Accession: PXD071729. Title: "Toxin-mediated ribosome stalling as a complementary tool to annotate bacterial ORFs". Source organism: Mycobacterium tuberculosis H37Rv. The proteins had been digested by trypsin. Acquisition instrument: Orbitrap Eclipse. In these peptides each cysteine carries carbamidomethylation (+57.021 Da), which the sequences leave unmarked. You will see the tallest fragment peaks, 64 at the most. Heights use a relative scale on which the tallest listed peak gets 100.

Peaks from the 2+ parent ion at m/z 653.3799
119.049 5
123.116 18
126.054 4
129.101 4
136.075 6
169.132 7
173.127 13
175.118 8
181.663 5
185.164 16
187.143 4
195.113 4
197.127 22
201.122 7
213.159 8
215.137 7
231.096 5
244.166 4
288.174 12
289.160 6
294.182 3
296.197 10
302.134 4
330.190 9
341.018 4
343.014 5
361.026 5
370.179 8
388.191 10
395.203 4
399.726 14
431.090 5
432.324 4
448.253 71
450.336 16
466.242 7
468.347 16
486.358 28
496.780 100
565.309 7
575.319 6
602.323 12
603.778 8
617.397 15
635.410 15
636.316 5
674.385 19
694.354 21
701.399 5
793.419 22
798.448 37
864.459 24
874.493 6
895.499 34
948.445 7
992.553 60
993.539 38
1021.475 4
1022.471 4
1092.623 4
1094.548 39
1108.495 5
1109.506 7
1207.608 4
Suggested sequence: LTVPPPVIAENR
How sure: 99%
Molecular formula: C59H100N16O17 | Theoretical neutral mass: 1304.7452 Da | Bond coverage: 8 of 11 | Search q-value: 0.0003 | Residues the ladder does not order: L1-T2, I8-E10
Marked peaks:
119.049 5 unknown
123.116 18 unknown
126.054 4 unknown
129.101 4 unknown
136.075 6 unknown
169.132 7 unknown
173.127 13 internal TV-CO
175.118 8 y1
181.663 5 unknown
185.164 16 unknown
187.143 4 a2
195.113 4 internal PP
197.127 22 b2-H2O
201.122 7 internal TV
213.159 8 unknown
215.137 7 b2
231.096 5 unknown
244.166 4 unknown
288.174 12 unknown
289.160 6 y2
294.182 3 internal VPP
296.197 10 b3-H2O
302.134 4 unknown
330.190 9 unknown
341.018 4 unknown
343.014 5 unknown
361.026 5 unknown
370.179 8 unknown
388.191 10 unknown
395.203 4 unknown
399.726 14 y7++
431.090 5 unknown
432.324 4 unknown
448.253 71 y8++
450.336 16 unknown
466.242 7 unknown
468.347 16 unknown
486.358 28 unknown
496.780 100 y9++
565.309 7 unknown
575.319 6 unknown
602.323 12 y5
603.778 8 unknown
617.397 15 unknown
635.410 15 unknown
636.316 5 unknown
674.385 19 unknown
694.354 21 unknown
701.399 5 y6
793.419 22 unknown
798.448 37 y7
864.459 24 unknown
874.493 6 unknown
895.499 34 y8
948.445 7 unknown
992.553 60 y9
993.539 38 unknown
1021.475 4 unknown
1022.471 4 unknown
1092.623 4 unknown
1094.548 39 unknown
1108.495 5 unknown
1109.506 7 unknown
1207.608 4 unknown
Further peaks fit a co-eluting peptide: VLTEAVEVAGYR, charge 2, m/z 653.85; its peaks: 213.159 = b2 | 395.203 = y3 | 466.242 = y4 | 565.309 = y5 | 694.354 = y6 | 793.419 = y7 | 864.459 = y8 | 1094.548 = y10